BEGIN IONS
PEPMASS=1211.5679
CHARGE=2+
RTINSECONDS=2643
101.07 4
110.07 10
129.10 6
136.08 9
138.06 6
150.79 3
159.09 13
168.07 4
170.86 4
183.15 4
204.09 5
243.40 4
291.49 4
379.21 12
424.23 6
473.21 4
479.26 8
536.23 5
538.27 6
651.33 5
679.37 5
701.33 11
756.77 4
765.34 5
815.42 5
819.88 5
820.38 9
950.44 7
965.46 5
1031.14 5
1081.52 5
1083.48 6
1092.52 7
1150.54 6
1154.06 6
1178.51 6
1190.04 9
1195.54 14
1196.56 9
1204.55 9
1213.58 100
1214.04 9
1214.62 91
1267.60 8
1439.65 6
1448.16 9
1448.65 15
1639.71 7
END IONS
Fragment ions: 424.23 [y3], 538.27 [y4], 701.33 [y5], 379.21 [b3], 965.46 [b8], 1081.52 [b17^2+], 129.10 [y1-H2O], 1439.65 [y11-H2O], 101.07 [immonium Q], 110.07 [immonium H], 136.08 [immonium Y], 159.09 [immonium W]
What it could be: {"LQHLNNMNNWNTQIYNYNK": "90%"}
Modified residues: none
Chemical formula: C106H156N32O32S
Monoisotopic mass: 2421.1284 Da
Share of listed intensity explained: 18%
Cleavages seen: 6 of 18
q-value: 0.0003
Protein: Small ribosomal subunit protein uS3m (VAR1, P02381)
Observed mass: 2421.121 Da
Residues whose order the peaks leave open: L1-H3, L4-N8, N9-I14, N18-K19

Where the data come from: The sample originates from Saccharomyces cerevisiae. Digested with trypsin.